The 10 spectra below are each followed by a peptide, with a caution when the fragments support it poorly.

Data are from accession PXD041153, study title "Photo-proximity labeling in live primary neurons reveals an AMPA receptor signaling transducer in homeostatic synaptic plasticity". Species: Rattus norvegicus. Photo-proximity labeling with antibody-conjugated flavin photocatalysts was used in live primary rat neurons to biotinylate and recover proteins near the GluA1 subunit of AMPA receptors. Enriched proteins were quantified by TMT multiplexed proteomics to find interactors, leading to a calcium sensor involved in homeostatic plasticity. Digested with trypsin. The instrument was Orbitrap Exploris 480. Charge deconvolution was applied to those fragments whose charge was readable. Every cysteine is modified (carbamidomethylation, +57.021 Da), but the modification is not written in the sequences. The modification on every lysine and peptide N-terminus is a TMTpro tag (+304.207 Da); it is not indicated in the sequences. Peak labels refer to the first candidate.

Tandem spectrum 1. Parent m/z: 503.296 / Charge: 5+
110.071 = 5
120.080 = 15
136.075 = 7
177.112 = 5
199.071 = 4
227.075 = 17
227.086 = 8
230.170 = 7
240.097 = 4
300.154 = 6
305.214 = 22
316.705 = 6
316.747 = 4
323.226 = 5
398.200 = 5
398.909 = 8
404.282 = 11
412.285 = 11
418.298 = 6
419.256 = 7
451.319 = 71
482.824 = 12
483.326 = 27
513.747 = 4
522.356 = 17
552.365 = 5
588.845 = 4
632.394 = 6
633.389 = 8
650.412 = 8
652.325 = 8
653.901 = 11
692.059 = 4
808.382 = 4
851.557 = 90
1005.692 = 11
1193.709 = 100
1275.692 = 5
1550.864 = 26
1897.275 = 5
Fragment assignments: 300.154: int. DAL | 305.214: tag ion | 419.256: b1+ | 451.319: y1+ | 482.824: b3++ | 522.356: y2+ | 588.845: b5-NH3++ | 633.389: y3-NH3+ | 650.412: y3+ | 653.901: b6++ | 851.557: b2+ | 1193.709: b5+ | 1550.864: b8+
Possible peptides:
* NKLNDLEDALQQAK (high)
Mods: only the fixed ones
Observed mass: 2511.444 Da

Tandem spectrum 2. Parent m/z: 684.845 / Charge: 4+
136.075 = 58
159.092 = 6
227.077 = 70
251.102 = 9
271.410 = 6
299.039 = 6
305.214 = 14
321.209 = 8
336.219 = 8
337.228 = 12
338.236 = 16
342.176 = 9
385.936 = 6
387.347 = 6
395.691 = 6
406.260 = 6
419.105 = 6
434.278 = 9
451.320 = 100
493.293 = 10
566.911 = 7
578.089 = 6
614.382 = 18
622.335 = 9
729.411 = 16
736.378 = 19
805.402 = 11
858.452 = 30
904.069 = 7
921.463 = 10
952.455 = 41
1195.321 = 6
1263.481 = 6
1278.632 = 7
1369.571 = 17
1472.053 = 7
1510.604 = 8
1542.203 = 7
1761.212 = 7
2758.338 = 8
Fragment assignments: 136.075: imm. Y | 305.214: tag ion | 342.176: int. LNN | 406.260: b1+ | 451.320: y1+ | 493.293: b2+ | 614.382: y2+ | 729.411: y3+ | 805.402: b5-NH3+ | 858.452: y4+
Possible peptides:
* TSQNSELNNMQDLVEDYK (fairly high)
Mods: only the fixed ones
Observed mass: 2735.351 Da

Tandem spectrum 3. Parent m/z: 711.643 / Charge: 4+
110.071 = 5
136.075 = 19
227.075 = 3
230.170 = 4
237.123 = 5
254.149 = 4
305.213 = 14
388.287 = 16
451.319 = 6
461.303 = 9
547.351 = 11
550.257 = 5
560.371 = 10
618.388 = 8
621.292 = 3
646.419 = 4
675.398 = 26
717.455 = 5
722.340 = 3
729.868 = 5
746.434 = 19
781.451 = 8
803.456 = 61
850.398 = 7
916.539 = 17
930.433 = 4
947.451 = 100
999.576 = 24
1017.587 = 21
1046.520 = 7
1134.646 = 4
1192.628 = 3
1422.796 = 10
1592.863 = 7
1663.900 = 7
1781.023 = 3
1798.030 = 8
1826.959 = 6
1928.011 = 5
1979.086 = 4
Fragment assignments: 305.213: tag ion | 451.319: y1+ | 675.398: b4+ | 916.539: b6+ | 999.576: b7-H2O+ | 1017.587: b7+ | 1928.011: y11+
Possible peptides:
* GEALLQTPECEIKEEGK (fairly high)
Mods: only the fixed ones
Observed mass: 2842.543 Da

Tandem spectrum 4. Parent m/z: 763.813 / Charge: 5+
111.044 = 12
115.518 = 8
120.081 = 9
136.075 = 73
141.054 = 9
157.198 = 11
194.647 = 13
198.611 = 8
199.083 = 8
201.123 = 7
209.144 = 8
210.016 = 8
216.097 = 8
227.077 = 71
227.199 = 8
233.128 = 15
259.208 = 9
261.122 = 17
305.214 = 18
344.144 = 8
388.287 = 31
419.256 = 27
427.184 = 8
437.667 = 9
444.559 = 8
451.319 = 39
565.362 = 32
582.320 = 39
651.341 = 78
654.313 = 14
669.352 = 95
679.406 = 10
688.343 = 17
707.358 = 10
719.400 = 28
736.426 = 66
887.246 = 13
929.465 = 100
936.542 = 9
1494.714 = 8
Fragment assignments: 136.075: imm. Y | 201.123: int. TV | 216.097: int. NT | 233.128: int. PY-CO | 261.122: int. PY | 305.214: tag ion | 344.144: int. IDD | 419.256: b1+ | 451.319: y1+ | 565.362: y2+ | 582.320: b2+ | 651.341: b3-H2O+ | 669.352: b3+ | 679.406: y3+ | 719.400: y4-NH3+ | 736.426: y4+ | 929.465: b5+ | 936.542: y6+
Possible peptides:
* NYSPYYNTIDDLKDQIVDLTVGNNK (fairly high)
Mods: only the fixed ones
Observed mass: 3814.029 Da

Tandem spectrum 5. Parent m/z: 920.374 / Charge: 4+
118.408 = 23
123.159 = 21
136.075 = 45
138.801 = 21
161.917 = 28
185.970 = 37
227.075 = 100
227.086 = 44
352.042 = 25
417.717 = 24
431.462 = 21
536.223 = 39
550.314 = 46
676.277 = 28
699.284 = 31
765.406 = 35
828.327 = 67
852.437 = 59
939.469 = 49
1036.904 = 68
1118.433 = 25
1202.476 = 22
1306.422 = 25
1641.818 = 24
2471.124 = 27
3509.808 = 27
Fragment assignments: 136.075: imm. Y | 536.223: y5+ | 550.314: b3+ | 676.277: y12++ | 699.284: y6+ | 765.406: b5+ | 828.327: y7+ | 852.437: b6+ | 939.469: b7+
Possible peptides:
* TGSSQSSCCGQYGSGGSQSCSNGQHEYGSCGR (fairly high)
Mods: only the fixed ones
Observed mass: 3677.467 Da

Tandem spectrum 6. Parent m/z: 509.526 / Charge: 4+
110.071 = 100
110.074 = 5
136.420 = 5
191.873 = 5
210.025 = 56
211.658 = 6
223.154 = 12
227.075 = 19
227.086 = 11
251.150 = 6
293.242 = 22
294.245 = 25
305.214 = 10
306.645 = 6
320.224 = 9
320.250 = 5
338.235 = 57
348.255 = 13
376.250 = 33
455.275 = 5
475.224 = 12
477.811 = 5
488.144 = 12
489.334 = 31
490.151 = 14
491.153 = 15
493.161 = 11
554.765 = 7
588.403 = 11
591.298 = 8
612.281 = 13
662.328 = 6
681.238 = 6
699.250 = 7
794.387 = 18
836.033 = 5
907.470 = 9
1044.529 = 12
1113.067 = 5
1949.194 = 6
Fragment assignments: 110.071: imm. H | 305.214: tag ion | 306.645: y5++ | 348.255: a1+ | 376.250: b1+ | 455.275: b6-H2O++ | 475.224: y4+ | 489.334: b2+ | 554.765: y9++ | 588.403: b3+ | 612.281: y5+ | 794.387: y7-CH4SO+ | 907.470: y8-CH4SO+ | 1044.529: y9-CH4SO+
Possible peptides:
* ALVTTHHLM(ox)VHGNER (fairly high)
Mods: oxidation on M9
Observed mass: 2034.075 Da

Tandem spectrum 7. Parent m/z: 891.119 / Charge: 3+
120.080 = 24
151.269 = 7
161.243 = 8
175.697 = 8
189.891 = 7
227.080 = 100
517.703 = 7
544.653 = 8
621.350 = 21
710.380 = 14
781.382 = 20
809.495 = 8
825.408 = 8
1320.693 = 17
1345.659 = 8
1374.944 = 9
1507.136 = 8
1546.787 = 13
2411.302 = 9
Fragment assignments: 120.080: imm. F | 621.350: b3+ | 710.380: y6+ | 781.382: b4+ | 825.408: y7+
Possible peptides:
* QTSCPTFPEPVGQLDFSTVTR (low)
Observed mass: 2670.335 Da

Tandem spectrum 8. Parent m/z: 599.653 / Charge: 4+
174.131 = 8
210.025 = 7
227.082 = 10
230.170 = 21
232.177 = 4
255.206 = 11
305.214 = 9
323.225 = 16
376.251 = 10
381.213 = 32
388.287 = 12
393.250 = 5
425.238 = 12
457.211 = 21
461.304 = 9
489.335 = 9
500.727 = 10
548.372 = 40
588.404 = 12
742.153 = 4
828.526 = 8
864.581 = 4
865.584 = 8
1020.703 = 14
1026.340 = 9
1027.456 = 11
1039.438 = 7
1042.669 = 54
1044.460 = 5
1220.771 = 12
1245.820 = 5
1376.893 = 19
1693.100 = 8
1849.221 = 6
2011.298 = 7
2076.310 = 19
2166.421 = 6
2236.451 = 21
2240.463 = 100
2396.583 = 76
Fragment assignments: 305.214: tag ion | 376.251: b1+ | 489.335: b2+ | 548.372: y2+ | 588.404: b3+ | 1020.703: b4+ | 1245.820: b6+
Possible peptides:
* ALVKPQAVKPK (fairly high)
Mods: only the fixed ones
Observed mass: 2394.583 Da

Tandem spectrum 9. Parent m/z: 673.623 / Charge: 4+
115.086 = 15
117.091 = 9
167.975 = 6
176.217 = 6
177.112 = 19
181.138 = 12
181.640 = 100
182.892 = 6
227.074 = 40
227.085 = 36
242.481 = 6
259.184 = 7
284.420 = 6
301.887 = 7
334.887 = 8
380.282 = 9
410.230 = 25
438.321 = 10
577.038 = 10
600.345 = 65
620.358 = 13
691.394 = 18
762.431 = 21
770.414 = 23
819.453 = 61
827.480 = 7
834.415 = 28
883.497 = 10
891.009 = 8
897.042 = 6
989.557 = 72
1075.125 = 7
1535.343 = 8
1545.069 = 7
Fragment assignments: 600.345: y6+ | 620.358: b3+ | 691.394: b4+ | 762.431: b5+ | 770.414: y8-CH4SO+ | 819.453: b6+ | 834.415: y8+ | 883.497: y9-CH4SO+ | 989.557: b8+
Possible peptides:
* DLSAAGIGLLAAATQSLSM(ox)PASLGR (fairly high)
Mods: oxidation on M19
Observed mass: 2690.463 Da

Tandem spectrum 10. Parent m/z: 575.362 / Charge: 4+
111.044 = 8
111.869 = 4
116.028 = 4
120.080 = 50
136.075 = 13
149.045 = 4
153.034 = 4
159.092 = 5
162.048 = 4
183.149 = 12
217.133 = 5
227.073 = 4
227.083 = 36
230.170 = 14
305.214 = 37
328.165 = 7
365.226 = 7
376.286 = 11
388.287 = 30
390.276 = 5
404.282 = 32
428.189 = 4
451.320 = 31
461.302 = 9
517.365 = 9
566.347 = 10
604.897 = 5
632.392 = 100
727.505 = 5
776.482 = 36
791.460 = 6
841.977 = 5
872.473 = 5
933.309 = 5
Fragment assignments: 120.080: imm. F | 305.214: tag ion | 376.286: a1+ | 404.282: b1+ | 451.320: y1+ | 517.365: b2+ | 566.347: y2+ | 604.897: y5++ | 632.392: b3+ | 776.482: y4+
Possible peptides:
* VLDPFTIKPLDK (high)
Mods: only the fixed ones
Observed mass: 2297.419 Da